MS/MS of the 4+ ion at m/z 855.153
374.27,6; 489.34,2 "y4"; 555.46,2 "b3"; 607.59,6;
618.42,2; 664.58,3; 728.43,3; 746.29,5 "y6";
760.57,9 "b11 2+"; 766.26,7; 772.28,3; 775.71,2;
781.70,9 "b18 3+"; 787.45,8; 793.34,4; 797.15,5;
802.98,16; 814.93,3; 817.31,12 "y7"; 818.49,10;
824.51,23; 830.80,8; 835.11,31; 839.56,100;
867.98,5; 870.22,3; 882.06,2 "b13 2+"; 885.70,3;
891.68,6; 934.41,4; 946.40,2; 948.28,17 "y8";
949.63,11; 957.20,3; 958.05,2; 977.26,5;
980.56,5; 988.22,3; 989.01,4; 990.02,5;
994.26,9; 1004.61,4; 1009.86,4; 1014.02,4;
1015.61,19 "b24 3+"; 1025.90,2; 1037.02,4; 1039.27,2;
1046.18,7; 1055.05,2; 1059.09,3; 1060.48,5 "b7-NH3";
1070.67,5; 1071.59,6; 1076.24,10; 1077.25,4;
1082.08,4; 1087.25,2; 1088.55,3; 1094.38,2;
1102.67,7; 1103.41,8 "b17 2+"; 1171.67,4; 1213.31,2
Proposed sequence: (+229.16)-LLVSM(+15.99)C(+57.02)QGNRDENQSINHQMAQEDAQR
Probability correct: 0.99
Modified residues: a TMT 6/10/11-plex tag on the N-terminus, oxidation on M5 and carbamidomethylation on C6; Matched intensity: 19%; Cleavages seen: 10 of 26; From protein: Annexin A7 (ANXA7, P20073); Residues: 322-348; Taxon: Homo sapiens; Residues whose order the peaks leave open: L1-V3, S4-D11, E12-N13, Q14-N17, Q22-E23, A25-R27

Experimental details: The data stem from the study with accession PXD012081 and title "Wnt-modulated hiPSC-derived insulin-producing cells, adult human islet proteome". Species sampled: Homo sapiens. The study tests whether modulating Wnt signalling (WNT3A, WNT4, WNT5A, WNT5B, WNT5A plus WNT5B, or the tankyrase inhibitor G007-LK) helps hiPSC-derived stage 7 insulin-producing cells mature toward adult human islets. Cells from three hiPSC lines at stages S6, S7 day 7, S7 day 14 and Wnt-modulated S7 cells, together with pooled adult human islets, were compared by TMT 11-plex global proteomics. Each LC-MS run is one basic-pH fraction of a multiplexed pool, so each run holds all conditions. The sample: run type: fraction series; material: hiPSC-derived pancreatic endocrine cells and adult pancreatic islets (mixed in TMT pool); extract: basic pH reversed-phase peptide fraction. Protease for the digest: trypsin. The peptide ions were fragmented by CID; the mass spectrometer was Orbitrap Fusion. MS2 resolution: low (0.5 m/z tolerance).